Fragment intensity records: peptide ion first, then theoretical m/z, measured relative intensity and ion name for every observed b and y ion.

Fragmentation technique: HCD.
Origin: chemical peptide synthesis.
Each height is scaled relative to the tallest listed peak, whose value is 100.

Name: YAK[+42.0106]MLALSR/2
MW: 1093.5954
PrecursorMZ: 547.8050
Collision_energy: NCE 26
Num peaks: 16
175.119 4 y1
235.108 21 b2
262.151 15 y2
375.235 15 y3
405.213 77 b3
430.755 66 y7(2+)
446.272 43 y4
466.273 20 y8(2+)
536.254 11 b4
559.356 61 y5
649.338 7 b5
690.397 100 y6
720.375 5 b6
833.459 3 b7
860.502 58 y7
931.539 18 y8

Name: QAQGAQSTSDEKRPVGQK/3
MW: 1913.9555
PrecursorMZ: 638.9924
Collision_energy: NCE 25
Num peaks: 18
147.113 3 y1
200.103 21 b2
328.162 12 b3
385.183 2 b4
406.759 5 y7(2+)
456.220 4 b5
471.280 9 y8(2+)
528.314 2 y5
528.793 2 y9(2+)
572.309 3 y10(2+)
622.833 11 y11(2+)
666.349 48 y12(2+)
730.379 57 y13(2+)
765.897 20 y14(2+)
794.408 100 y15(2+)
858.437 59 y16(2+)
884.932 2 b17(2+)
893.956 16 y17(2+)

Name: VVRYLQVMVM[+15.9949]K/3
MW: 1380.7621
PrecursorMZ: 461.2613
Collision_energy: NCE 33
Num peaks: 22
147.113 49 y1
199.144 13 b2
259.658 3 b4(2+)
262.632 6 y4(2+)
294.148 87 y2
312.166 3 y5(2+)
316.200 6 b5(2+)
355.245 30 b3
380.229 10 b6(2+)
393.217 63 y3
432.738 2 y7(2+)
514.269 6 y8(2+)
518.309 43 b4
524.257 76 y4
592.320 30 y9(2+)
623.326 56 y5
631.393 87 b5
641.854 23 y10(2+)
751.384 5 y6
759.451 100 b6
858.520 14 b7
989.560 9 b8

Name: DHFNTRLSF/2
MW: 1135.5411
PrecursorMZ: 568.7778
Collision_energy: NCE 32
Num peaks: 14
166.086 9 y1
253.093 88 b2
253.118 4 y2
386.180 6 b6(2+)
400.162 14 b3
442.722 3 b7(2+)
486.238 8 b8(2+)
511.264 23 y8(2+)
514.204 2 b4
522.303 3 y4
623.351 9 y5
737.394 49 y6
884.462 100 y7
971.469 1 b8

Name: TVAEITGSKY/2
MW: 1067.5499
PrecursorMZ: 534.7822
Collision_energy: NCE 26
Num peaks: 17
182.081 6 y1
201.123 41 b2
272.160 8 b3
310.176 3 y2
397.208 2 y3
401.203 7 b4
434.724 2 y8(2+)
454.230 8 y4
484.258 2 y9(2+)
514.287 2 b5
555.277 16 y5
615.335 1 b6
668.361 14 y6
797.404 14 y7
868.441 100 y8
887.483 2 b9
967.509 2 y9

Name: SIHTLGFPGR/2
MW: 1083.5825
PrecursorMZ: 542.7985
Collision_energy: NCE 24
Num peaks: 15
175.119 1 y1
201.123 2 b2
329.193 8 y3
338.182 24 b3
439.230 14 b4
442.741 100 y8(2+)
476.262 5 y4
499.283 2 y9(2+)
533.283 36 y5
552.314 9 b5
609.336 3 b6
646.367 18 y6
747.415 29 y7
756.404 3 b7
884.474 5 y8

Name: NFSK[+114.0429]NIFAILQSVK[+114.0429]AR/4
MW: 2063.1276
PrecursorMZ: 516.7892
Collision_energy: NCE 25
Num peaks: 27
175.119 4 y1
246.156 18 y2
262.119 33 b2
337.701 6 y5(2+)
353.169 4 b5(2+)
401.730 13 y6(2+)
409.711 10 b6(2+)
416.247 10 y10(3+)
458.272 58 y7(2+)
483.246 7 b7(2+)
488.294 61 y3
514.814 32 y8(2+)
518.764 4 b8(2+)
550.333 79 y9(2+)
575.306 6 b9(2+)
587.362 29 y4
601.679 17 y14(3+)
623.867 69 y10(2+)
674.394 100 y5
680.409 5 y11(2+)
705.331 19 b5
739.394 6 b12(2+)
802.453 72 y6
818.416 30 b6
915.537 36 y7
1036.521 7 b8
1149.605 6 b9